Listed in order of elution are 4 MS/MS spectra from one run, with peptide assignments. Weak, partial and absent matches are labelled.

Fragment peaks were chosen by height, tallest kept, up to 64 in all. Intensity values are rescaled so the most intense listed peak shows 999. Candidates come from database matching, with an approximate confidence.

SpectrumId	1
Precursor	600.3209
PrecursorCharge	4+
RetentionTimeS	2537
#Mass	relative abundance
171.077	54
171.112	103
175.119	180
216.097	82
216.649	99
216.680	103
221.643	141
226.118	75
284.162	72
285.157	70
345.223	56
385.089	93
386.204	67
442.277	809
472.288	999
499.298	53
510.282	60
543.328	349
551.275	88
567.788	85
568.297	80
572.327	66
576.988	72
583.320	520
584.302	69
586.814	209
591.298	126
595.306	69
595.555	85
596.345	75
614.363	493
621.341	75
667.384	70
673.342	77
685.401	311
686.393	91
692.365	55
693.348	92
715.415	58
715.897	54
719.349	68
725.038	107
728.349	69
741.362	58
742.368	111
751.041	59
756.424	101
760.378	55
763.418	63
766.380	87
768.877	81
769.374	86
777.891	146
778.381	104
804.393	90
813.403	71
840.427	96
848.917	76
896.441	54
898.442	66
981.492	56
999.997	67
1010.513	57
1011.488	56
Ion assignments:
y4 442.277
y6 614.363
y5 543.328
y7 685.401
y1 175.119
y4(2+) 221.643
b2 171.112
parent-18(4+) 595.555
y6-18 596.345
y7-18 667.384
b3 285.157
b4 386.204
b15-18(2+) 741.362
y3 345.223
y16-17(2+) 715.897
Putative peptide: VANTSTQTM(+15.99)GPRPAAAAAAATPAVR selected as M+1
Est. probability: 75%
Could also be: VANTSTQTMGP(+15.99)RPAAAAAAATPAVR selected as M+1, 5%; VANTSTQTMGPRP(+15.99)AAAAAAATPAVR selected as M+1, 5%

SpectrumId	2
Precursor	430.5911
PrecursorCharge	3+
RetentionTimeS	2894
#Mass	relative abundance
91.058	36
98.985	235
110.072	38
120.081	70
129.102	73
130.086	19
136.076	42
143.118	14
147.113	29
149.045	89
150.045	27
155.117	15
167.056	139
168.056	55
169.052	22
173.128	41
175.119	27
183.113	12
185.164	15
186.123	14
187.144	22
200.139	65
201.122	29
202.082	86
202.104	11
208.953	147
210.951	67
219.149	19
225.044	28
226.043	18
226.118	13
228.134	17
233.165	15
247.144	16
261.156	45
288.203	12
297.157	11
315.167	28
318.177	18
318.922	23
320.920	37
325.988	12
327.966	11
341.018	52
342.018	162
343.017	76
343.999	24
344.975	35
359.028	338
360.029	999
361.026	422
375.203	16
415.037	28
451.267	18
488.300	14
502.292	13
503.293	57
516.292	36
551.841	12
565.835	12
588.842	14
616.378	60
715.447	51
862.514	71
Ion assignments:
y1-18 129.102
y8 862.514
Imm-F 120.081
y6 616.378
y5 503.293
y7 715.447
y2 261.156
a2 173.128
b2 201.122
y1 147.113
b3 315.167
y1-17 130.086
y3 318.177
y11(2+) 588.842
y9(2+) 488.300
b2-18 183.113
b3-18 297.157
Putative peptide: LSNIFVIGKGNK
Est. probability: 90%
Error: +0.9 ppm
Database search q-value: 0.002

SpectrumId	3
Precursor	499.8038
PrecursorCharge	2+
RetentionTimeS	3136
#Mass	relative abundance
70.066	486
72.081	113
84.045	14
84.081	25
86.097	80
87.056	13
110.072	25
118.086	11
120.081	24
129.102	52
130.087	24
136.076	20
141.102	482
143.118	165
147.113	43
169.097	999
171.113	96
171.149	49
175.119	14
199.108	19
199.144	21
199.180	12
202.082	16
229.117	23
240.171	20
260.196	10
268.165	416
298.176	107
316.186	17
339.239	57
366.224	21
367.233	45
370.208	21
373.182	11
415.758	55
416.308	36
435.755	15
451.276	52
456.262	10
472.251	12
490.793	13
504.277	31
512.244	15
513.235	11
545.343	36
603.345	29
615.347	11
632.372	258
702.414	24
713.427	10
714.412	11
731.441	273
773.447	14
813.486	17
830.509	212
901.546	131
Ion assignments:
b2 169.097
Imm-P 70.066
a2 141.102
b3 268.165
y6 731.441
y5 632.372
y7 830.509
int(AV-28) 143.118
y8 901.546
Imm-V 72.081
int(AV) 171.113
Imm-L/I 86.097
a4 339.239
y7(2+) 415.758
y8(2+) 451.276
y1-18 129.102
int(VV-28) 171.149
b4 367.233
y1 147.113
y4 545.343
Imm-K-17 84.081
y1-17 130.087
int(VV) 199.144
b7(2+) 370.208
y6(2+) 366.224
a3 240.171
y7-17 813.486
Imm-E-18 84.045
parent-18(2+) 490.793
int(VSER) 472.251
y6-17 714.412
y5-17 615.347
int(SER) 373.182
y6-18 713.427
y2 260.196
Putative peptide: PAVVSERLK
Est. probability: 99%
Error: +1.0 ppm
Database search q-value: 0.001
Termini: one end was not made by the enzyme

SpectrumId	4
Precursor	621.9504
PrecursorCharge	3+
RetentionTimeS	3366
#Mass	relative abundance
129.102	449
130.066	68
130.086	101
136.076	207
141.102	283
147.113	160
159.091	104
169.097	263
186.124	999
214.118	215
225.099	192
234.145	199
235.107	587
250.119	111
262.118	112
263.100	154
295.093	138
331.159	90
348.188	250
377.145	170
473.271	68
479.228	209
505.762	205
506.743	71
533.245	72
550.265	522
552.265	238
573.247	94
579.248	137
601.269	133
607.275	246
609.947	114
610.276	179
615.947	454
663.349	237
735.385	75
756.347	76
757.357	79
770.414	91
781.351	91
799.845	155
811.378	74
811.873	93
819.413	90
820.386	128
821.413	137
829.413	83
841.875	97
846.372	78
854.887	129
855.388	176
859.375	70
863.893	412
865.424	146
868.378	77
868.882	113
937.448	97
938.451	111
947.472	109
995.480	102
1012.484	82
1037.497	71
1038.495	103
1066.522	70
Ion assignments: none made
Putative peptide: no reliable match

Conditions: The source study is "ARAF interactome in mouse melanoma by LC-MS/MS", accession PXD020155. Organism: Mus musculus. Sample conditions: strain: NRAS-mutated mouse melanoma cells; material: cultured melanoma cells; medium: HAM F-12 with 10% fetal bovine serum; extract: anti-ARAF immunoprecipitation, on-bead tryptic digest. Digestion: trypsin. Fragmentation: HCD; instrument: Q Exactive HF-X.